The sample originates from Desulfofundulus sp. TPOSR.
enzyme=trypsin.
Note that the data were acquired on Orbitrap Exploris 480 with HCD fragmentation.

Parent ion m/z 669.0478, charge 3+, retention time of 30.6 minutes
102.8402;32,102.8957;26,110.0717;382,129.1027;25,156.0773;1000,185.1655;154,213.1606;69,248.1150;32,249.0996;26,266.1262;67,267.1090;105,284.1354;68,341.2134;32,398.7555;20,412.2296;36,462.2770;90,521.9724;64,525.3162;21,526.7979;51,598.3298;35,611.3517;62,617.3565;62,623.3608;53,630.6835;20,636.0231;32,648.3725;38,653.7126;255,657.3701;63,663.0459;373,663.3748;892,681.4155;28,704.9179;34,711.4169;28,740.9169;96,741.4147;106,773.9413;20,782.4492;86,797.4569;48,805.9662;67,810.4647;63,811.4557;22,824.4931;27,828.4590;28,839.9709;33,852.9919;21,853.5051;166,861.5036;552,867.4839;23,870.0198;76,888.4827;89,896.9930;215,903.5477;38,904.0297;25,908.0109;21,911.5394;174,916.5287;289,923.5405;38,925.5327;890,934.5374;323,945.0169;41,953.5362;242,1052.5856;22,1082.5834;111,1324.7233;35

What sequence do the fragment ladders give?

The precursor has m/z 669.0478 and charge 3+, which gives a neutral mass of 2004.122 Da.

y-ion series, C-terminus onward, starting at 19.018 (water plus a proton):
y1 156.0773: +137.0595 = H
y2 284.1354: +128.0581 = Q
y3 412.2296: +128.0942 = K
y4 525.3162: +113.0866 = L/I
y5 681.4155: +156.0993 = R
y6 810.4647: +129.0492 = E
y7 923.5405: +113.0758 = L/I
y8 1052.5856: +129.0451 = E
End of the y ladder to MH+: 952.54 = a gap of unknown composition

b ladder (N-terminus first), start = proton (1.007):
b2 213.1606: +212.1533 = a gap that may be L/I + V (this step gives no order)
b? 598.3298: +385.1692 = a gap of unknown composition
b? 711.4169: +113.0871 = L/I
b? 824.4931: +113.0762 = L/I
b? 953.5362: +129.0431 = E
b? 1082.5834: +129.0472 = E
b? 1324.7233: +242.1399 = a gap that may be E + L/I, or K + N (this step gives no order)

What the steps support is [212.1533 Da][385.1692 Da]LLEELERLKQH; they leave the rest open. L = Leu or Ile.

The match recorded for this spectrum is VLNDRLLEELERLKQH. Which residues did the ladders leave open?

Gap 212.1533 -> VL (212.152)
Gap 385.1692 -> NDR (385.171)
Whole peptide: calculated 2004.112 Da, measured 2004.122.

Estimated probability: 99%
Peak assignments: y1 (156.0773) | prec-17(3+) (663.3748) | b15(2+) (925.5327) | b14(2+) (861.5036) | immonium H (110.0717) | prec-18(3+) (663.0459) | b15-18(2+) (916.5287) | b8 (953.5362) | y14(2+) (896.9930) | a2 (185.1655) | b9 (1082.5834) | b12(2+)+i (741.4147) | y2-17 (267.1090) | b12(2+) (740.9169) | y7(2+) (462.2770) | y14-17(2+) (888.4827) | y12(2+) (782.4492) | b2 (213.1606) | y2 (284.1354) | y2-18 (266.1262) | y6 (810.4647) | y8(2+) (526.7979) | b13(2+) (797.4569) | y15-17(2+) (945.0169) | y7 (923.5405) | y3 (412.2296) | b11 (1324.7233) | b5 (598.3298) | y13(2+) (839.9709) | y5(2+) (341.2134) | y15(3+) (636.0231) | b6 (711.4169) | y5 (681.4155) | b7 (824.4931) | y8 (1052.5856) | b14-17(2+) (852.9919) | y4 (525.3162) | y12-17(2+) (773.9413)